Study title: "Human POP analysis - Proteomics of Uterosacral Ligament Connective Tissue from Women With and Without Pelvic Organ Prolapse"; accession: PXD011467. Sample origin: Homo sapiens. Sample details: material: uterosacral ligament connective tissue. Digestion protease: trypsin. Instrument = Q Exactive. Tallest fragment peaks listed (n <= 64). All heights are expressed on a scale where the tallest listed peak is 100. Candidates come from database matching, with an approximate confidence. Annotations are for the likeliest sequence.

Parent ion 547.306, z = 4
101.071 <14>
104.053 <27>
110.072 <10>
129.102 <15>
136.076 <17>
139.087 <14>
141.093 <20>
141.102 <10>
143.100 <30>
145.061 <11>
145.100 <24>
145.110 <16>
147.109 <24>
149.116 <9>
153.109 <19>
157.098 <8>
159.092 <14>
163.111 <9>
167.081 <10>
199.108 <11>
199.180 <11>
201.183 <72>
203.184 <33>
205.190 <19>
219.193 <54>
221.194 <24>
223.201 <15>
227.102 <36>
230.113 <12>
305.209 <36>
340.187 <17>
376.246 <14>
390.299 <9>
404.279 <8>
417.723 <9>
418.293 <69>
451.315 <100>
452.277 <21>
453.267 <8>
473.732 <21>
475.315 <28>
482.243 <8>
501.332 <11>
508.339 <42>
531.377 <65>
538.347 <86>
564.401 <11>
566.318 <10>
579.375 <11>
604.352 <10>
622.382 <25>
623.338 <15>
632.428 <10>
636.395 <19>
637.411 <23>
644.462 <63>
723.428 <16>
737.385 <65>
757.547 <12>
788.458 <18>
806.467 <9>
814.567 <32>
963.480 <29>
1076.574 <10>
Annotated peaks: 101.07 imm Q; 104.05 imm M; 305.21 tag ion; 340.19 internal-PEL; 451.32 y1; 452.28 b1; 453.27 internal-PELL; 538.35 y2; 566.32 b3; 623.34 b4; 637.41 y3; 737.39 b5; 963.48 b7; 1076.57 b8
Candidate: [iTRAQ8plex]-FGGGNPELLTQMVSK[iTRAQ8plex] - secure
Modified residues: an iTRAQ 8-plex tag on the N-terminus and an iTRAQ 8-plex tag on K15
Monoisotopic mass: 2185.2026 Da
Bond coverage: 9 of 14
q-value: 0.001
Protein: Trifunctional enzyme subunit alpha, mitochondrial (HADHA, P40939)
Residues: 611-625